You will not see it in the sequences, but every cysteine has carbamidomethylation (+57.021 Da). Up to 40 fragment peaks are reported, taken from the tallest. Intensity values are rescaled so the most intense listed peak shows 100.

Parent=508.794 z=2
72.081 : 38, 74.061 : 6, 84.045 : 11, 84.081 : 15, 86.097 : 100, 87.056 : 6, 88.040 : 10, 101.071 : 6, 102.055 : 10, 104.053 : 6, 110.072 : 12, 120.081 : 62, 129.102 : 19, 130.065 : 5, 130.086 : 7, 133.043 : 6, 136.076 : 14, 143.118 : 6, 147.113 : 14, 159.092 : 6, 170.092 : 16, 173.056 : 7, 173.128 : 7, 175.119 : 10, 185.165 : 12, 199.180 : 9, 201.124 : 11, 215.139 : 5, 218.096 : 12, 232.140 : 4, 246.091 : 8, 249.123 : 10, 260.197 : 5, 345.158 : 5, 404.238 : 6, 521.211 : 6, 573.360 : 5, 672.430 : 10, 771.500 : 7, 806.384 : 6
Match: NMVVAEILK
How sure: 99%
Next best: none found
PTMs: none
Chemical formula: C45H81N11O13S
Calculated monoisotopic mass: 1015.5736 Da
Bond coverage: 5 of 8
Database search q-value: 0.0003
Order taken from the database: N1-M2, A5-I7
Peaks accounted for:
* 72.081 = imm V
* 84.045 = imm E-H2O
* 84.081 = imm K-NH3
* 86.097 = imm L/I
* 87.056 = a1
* 102.055 = imm E
* 104.053 = imm M
* 129.102 = y1-H2O
* 130.086 = y1-NH3
* 147.113 = y1
* 218.096 = a2
* 246.091 = b2
* 260.197 = y2
* 345.158 = b3
* 573.360 = y5
* 672.430 = y6
* 771.500 = y7

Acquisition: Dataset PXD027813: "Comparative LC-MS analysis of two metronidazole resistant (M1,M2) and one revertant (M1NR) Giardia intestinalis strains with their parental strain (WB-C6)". Sampled organism(s): Giardia lamblia ATCC 50803. The sample: material: trophozoite cells; medium: TYI-S-33; strain: WB-C6; genotype: parental, metronidazole sensitive. Proteins were digested with trypsin. The instrument was Q Exactive Plus, and the fragmentation method was HCD.